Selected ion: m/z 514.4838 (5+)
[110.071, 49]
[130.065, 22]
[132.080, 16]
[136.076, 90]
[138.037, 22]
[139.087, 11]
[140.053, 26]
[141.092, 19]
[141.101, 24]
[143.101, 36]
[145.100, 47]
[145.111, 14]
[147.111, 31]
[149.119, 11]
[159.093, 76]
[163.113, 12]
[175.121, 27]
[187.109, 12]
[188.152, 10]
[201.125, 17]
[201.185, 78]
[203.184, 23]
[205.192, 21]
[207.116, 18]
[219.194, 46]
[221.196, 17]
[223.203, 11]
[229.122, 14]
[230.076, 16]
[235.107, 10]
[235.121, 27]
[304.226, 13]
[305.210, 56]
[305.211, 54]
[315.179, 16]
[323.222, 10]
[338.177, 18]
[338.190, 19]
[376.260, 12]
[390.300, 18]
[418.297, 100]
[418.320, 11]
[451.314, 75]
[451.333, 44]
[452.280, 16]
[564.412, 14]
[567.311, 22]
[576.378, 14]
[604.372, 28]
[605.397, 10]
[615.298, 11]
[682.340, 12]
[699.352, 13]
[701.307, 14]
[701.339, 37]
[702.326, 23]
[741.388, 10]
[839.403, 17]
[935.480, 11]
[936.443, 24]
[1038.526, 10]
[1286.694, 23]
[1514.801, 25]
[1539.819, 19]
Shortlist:
* [+304.2054]-FDDK[+304.2054]GDLDVYNNLK[+304.2054]	highly likely, 90%
PTMs: an iTRAQ 8-plex tag on the N-terminus, an iTRAQ 8-plex tag on K4 and an iTRAQ 8-plex tag on K14; Monoisotopic mass: 2567.3999 Da; Mass error: -6.7 ppm; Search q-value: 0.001; Measured neutral mass: 2567.383 Da; Residues whose order the peaks leave open: K4-D6, L7-D8, V9-N12
Peaks accounted for:
[110.071, 49] n/a
[130.065, 22] n/a
[132.080, 16] n/a
[136.076, 90] imm. Y
[138.037, 22] n/a
[139.087, 11] n/a
[140.053, 26] n/a
[141.092, 19] n/a
[141.101, 24] n/a
[143.101, 36] n/a
[145.100, 47] n/a
[145.111, 14] n/a
[147.111, 31] n/a
[149.119, 11] n/a
[159.093, 76] n/a
[163.113, 12] n/a
[175.121, 27] n/a
[187.109, 12] n/a
[188.152, 10] n/a
[201.125, 17] n/a
[201.185, 78] n/a
[203.184, 23] n/a
[205.192, 21] n/a
[207.116, 18] n/a
[219.194, 46] n/a
[221.196, 17] n/a
[223.203, 11] n/a
[229.122, 14] n/a
[230.076, 16] n/a
[235.107, 10] n/a
[235.121, 27] n/a
[304.226, 13] n/a
[305.210, 56] n/a
[305.211, 54] n/a
[315.179, 16] n/a
[323.222, 10] n/a
[338.177, 18] n/a
[338.190, 19] n/a
[376.260, 12] n/a
[390.300, 18] n/a
[418.297, 100] n/a
[418.320, 11] n/a
[451.314, 75] y1
[451.333, 44] n/a
[452.280, 16] b1
[564.412, 14] y2
[567.311, 22] b2
[576.378, 14] n/a
[604.372, 28] n/a
[605.397, 10] n/a
[615.298, 11] n/a
[682.340, 12] b3
[699.352, 13] n/a
[701.307, 14] n/a
[701.339, 37] n/a
[702.326, 23] n/a
[741.388, 10] n/a
[839.403, 17] n/a
[935.480, 11] n/a
[936.443, 24] n/a
[1038.526, 10] n/a
[1286.694, 23] b6
[1514.801, 25] b8
[1539.819, 19] n/a

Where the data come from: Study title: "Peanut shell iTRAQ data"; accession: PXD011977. The sample was taken from Arachis hypogaea. The sample: run type: fraction series; material: shell; extract: high-pH reversed-phase peptide fraction; itraq channels: mixed treatment conditions. Digest: trypsin. Instrument = TripleTOF 5600.